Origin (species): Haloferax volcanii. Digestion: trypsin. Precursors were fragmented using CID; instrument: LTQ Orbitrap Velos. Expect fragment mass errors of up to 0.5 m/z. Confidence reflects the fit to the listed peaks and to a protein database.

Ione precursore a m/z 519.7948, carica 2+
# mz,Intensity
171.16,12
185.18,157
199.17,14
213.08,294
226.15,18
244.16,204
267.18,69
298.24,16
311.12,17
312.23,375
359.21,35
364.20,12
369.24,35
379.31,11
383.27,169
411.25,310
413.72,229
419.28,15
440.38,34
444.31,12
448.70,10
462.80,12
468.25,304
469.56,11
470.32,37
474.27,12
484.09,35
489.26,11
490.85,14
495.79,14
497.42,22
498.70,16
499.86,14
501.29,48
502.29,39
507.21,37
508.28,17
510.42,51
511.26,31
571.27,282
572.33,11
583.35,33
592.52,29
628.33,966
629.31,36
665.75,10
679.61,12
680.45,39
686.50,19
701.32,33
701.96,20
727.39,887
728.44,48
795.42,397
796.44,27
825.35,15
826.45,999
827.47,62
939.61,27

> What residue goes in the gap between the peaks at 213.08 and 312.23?
The separation is 99.15, consistent with valine (V) at residue mass 99.07.

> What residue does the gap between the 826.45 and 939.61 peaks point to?
The gap amounts to 113.16; the matching residue is leucine or isoleucine (L/I) at residue mass 113.08.

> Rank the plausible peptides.
1. VLVVGPDDPK | 99%

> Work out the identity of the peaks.
  244.16 y2
  359.21 y3
  474.27 y4
  571.27 y5
  628.33 y6
  727.39 y7
  826.45 y8
  413.72 y8^2
  939.61 y9
  470.32 y9^2
  213.08 b2
  312.23 b3
  411.25 b4
  468.25 b5
  680.45 b7
  795.42 b8
  185.18 a2
  383.27 a4
  440.38 a5
  572.33 y5 isotope
  629.31 y6 isotope
  728.44 y7 isotope
  796.44 b8 isotope
  827.47 y8 isotope